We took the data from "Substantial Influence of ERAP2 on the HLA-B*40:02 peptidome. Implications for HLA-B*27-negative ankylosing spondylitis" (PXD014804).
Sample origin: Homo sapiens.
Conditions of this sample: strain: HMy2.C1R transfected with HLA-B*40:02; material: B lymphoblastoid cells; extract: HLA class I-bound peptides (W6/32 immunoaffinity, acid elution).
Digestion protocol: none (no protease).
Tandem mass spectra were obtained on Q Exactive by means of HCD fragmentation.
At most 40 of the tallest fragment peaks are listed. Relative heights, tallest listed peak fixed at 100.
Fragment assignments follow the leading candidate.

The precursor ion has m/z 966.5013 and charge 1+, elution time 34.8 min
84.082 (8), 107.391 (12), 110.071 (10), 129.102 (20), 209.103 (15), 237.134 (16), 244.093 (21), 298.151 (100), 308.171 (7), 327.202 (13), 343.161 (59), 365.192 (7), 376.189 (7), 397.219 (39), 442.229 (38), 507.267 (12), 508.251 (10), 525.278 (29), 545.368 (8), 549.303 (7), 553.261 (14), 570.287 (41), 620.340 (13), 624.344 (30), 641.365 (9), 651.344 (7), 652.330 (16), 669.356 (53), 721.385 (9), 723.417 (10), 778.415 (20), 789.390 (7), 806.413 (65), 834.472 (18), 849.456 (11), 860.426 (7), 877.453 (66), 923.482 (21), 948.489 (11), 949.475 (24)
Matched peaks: 298.151 -> y3 | 877.453 -> b8 | 806.413 -> b7 | 343.161 -> b3 | 669.356 -> b6 | 570.287 -> b5 | 397.219 -> y4 | 442.229 -> b4 | 624.344 -> y6 | 525.278 -> y5 | 949.475 -> p-NH3 | 244.093 -> b2 | 778.415 -> a7 | 237.134 -> internal VH | 652.330 -> b6-NH3 | 209.103 -> internal HA | 553.261 -> b5-NH3 | 327.202 -> internal VVQ | 849.456 -> a8 | 948.489 -> p-H2O | 723.417 -> y7 | 110.071 -> H immonium | 508.251 -> y5-NH3 | 641.365 -> a6 | 789.390 -> b7-NH3 | 860.426 -> b8-NH3 | 365.192 -> internal QVH | 651.344 -> b6-H2O | 308.171 -> internal VHA
First choice: NEVVQVHAA
Confidence: high
Calculated mass: 965.4930 Da | Intensity explained: 85% | Bonds covered: 7 of 8 | Measured neutral mass: 965.494 Da | Residues whose order the peaks leave open: N1-E2